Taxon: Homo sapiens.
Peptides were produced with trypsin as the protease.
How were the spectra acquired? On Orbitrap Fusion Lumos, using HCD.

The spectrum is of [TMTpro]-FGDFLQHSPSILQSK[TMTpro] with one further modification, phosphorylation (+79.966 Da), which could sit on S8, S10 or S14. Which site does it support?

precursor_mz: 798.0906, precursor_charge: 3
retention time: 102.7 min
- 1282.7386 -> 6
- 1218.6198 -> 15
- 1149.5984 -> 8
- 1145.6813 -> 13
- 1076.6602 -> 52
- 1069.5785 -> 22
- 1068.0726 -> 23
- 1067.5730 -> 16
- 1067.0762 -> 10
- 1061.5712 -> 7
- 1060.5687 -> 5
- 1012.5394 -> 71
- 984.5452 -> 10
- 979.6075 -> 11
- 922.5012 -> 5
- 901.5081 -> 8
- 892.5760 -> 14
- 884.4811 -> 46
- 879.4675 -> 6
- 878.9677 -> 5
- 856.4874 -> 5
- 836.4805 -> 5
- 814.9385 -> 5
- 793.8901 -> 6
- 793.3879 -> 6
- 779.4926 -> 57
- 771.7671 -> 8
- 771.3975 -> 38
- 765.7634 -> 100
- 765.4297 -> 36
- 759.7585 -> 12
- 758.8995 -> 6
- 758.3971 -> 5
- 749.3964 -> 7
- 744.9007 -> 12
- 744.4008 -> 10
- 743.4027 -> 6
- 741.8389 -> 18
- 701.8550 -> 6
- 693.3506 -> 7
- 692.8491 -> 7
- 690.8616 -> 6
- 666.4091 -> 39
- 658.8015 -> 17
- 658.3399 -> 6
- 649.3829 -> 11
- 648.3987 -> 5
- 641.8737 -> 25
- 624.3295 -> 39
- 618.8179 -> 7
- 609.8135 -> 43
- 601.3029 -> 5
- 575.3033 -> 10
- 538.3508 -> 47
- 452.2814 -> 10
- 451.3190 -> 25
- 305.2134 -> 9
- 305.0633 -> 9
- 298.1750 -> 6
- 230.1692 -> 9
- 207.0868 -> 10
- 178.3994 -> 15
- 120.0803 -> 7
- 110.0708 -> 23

b_8++ at 658.8015, y_6+ at 979.6075 and y_7+ at 1076.6602 will fit S8 but will not fit S10. Checked against y_2+ at 538.3508, y_4+ at 779.4926 and y_7+ at 1076.6602: S8 fits, no fit for S14. The modification is located at S8, i.e. [TMTpro]-FGDFLQHS[Phospho]PSILQSK[TMTpro].

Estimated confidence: 0.99
Peak annotations: 1012.5394 (b_6+), 779.4926 (y_4+), 1076.6602 (y_7+), 538.3508 (y_2+), 884.4811 (b_5+), 609.8135 (b_8-H3PO4++), 624.3295 (b_3+), 666.4091 (y_3+), 771.3975 (b_4+), 765.4297 (prec-H3PO4+++), 451.3190 (y_1+), 641.8737 (y_9-H3PO4++), 110.0708 (imm. H), 741.8389 (b_10-H2O++), 658.8015 (b_8++), 1218.6198 (b_8-H3PO4+), 892.5760 (y_5+), 1145.6813 (y_8-H3PO4+), 649.3829 (y_3-NH3+), 979.6075 (y_6+), 984.5452 (a_6+), 452.2814 (b_1+), 575.3033 (b_7++), 305.0633 (internal-HS[Phospho]), 305.2134 (tag ion), 1149.5984 (b_7+), 120.0803 (imm. F), 701.8550 (b_10-H3PO4++), 879.4675 (b_13-H3PO4++ iso1), 758.8995 (b_11-H3PO4++ iso1), 658.3399 (b_9-H3PO4++), 743.4027 (a_4+), 298.1750 (internal-PSI), 1282.7386 (y_9-H3PO4+), 690.8616 (y_9++), 814.9385 (b_12-H3PO4++), 856.4874 (a_5+), 878.9677 (b_13-H3PO4++), 758.3971 (b_11-H3PO4++), 648.3987 (y_3-H2O+)